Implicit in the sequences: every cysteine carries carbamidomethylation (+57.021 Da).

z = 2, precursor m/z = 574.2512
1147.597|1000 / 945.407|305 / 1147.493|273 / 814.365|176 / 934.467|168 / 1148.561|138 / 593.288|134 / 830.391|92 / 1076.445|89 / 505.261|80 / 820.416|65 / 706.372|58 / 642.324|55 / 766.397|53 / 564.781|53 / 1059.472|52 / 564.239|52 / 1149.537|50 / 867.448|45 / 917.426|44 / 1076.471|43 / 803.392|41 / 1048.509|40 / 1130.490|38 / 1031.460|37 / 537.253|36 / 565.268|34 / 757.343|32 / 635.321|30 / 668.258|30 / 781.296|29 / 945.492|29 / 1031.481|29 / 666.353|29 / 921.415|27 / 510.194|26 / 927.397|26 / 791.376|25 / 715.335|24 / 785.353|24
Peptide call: AMMGDHAEGTK 99%
Modified residues: none
Calculated mass: 1146.4798 Da
Intensity explained: 21%
Precursor neutral mass: 1146.488 Da
Stretches of unproven order: A7-K11
Assigned peaks: 505.261 = y5; 642.324 = y6; 757.343 = y7; 814.365 = y8; 945.407 = y9; 1076.445 = y10; 927.397 = y9-H2O

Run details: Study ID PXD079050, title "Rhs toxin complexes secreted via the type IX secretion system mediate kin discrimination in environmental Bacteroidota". Sample origin: Chryseobacterium nematophagum. Experimental condition: material: culture supernatant (secreted proteins); time: overnight culture; extract: TCA precipitation. Proteolytic enzyme: trypsin. Instrument | timsTOF HT.